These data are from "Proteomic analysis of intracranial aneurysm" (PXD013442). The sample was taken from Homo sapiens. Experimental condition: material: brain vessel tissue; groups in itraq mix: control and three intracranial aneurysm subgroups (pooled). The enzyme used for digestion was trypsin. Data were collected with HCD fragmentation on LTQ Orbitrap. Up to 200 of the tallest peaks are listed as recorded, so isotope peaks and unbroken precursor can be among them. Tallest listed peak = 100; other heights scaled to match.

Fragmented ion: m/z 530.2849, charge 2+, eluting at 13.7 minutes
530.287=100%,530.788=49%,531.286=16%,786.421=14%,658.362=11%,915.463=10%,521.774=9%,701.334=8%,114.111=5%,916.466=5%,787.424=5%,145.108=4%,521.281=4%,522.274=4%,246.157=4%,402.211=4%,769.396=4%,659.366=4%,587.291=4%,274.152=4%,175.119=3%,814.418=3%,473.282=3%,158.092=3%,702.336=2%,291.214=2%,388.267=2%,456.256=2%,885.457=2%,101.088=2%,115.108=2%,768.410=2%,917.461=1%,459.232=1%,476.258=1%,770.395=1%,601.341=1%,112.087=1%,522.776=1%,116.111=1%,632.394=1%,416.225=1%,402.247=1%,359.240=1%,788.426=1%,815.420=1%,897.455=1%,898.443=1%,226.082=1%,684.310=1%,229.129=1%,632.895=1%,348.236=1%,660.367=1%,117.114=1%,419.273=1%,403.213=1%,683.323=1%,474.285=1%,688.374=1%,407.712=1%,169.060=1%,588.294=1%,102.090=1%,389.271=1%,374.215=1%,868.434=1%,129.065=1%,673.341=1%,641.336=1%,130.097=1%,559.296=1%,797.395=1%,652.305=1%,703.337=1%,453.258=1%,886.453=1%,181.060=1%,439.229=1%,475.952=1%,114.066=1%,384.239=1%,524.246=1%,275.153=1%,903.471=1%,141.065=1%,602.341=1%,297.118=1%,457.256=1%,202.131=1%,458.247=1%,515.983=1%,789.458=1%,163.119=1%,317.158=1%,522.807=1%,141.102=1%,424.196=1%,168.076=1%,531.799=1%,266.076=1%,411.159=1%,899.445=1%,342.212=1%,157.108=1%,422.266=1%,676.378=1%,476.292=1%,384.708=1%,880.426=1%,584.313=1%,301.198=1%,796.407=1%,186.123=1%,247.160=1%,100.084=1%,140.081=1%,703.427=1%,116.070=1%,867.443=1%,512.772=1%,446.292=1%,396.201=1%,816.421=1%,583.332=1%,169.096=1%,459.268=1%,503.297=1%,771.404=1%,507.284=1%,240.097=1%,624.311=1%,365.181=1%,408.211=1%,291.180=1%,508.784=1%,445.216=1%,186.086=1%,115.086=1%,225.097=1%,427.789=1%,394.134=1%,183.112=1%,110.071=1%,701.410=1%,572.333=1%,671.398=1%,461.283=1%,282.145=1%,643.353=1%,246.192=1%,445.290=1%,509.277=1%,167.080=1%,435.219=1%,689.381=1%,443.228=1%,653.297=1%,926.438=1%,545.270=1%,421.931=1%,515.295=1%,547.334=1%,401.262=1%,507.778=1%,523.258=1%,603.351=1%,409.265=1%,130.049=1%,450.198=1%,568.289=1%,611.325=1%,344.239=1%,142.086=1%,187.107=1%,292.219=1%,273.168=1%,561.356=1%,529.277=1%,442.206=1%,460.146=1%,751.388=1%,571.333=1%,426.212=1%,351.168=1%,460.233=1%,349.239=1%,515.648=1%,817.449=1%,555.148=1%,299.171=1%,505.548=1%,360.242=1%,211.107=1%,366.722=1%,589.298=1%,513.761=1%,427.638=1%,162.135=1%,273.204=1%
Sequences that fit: {"[iTRAQ4plex]-EQGQNLAR": "99%"}
Modified residues: an iTRAQ 4-plex tag on the N-terminus
Molecular formula: C40[13C]3H74N15[15N]O15
Share of listed intensity explained: 81%
Bonds covered: 7 of 7
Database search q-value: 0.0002
Observed mass: 1058.555 Da
Residues whose order the peaks leave open: none
Assigned peaks:
175.12 y1
246.16 y2
359.24 y3
473.28 y4
601.34 y5
658.36 y6
786.42 y7
274.15 b1
402.21 b2
459.23 b3
587.29 b4
701.33 b5
814.42 b6
885.46 b7
157.11 y1-H2O
158.09 y1-NH3
229.13 y2-NH3
342.21 y3-NH3
456.26 y4-NH3
584.31 y5-NH3
641.34 y6-NH3
769.40 y7-NH3
442.21 b3-NH3
683.32 b5-H2O
684.31 b5-NH3
796.41 b6-H2O
797.40 b6-NH3
867.44 b7-H2O
868.43 b7-NH3
374.22 a2
559.30 a4
673.34 a5
521.28 p-H2O 2+
521.77 p-NH3 2+
530.29 p 2+
186.09 int QG
299.17 int NLA
112.09 imm R-NH3
145.11 whole tag
114.11 reporter ion
115.11 reporter ion
116.11 reporter ion
117.11 reporter ion
247.16 y2 isotope
275.15 b1 isotope
360.24 y3 isotope
403.21 b2 isotope
457.26 y4-NH3 isotope
460.23 b3 isotope
474.29 y4 isotope
522.27 p-NH3 2+ isotope
522.78 p-NH3 2+ 2nd isotope
530.79 p 2+ isotope
531.29 p 2+ 2nd isotope
588.29 b4 isotope
589.30 b4 2nd isotope
602.34 y5 isotope
659.37 y6 isotope
660.37 y6 2nd isotope
702.34 b5 isotope
703.34 b5 2nd isotope
770.40 y7-NH3 isotope
771.40 y7-NH3 2nd isotope
787.42 y7 isotope
788.43 y7 2nd isotope
815.42 b6 isotope
816.42 b6 2nd isotope
886.45 b7 isotope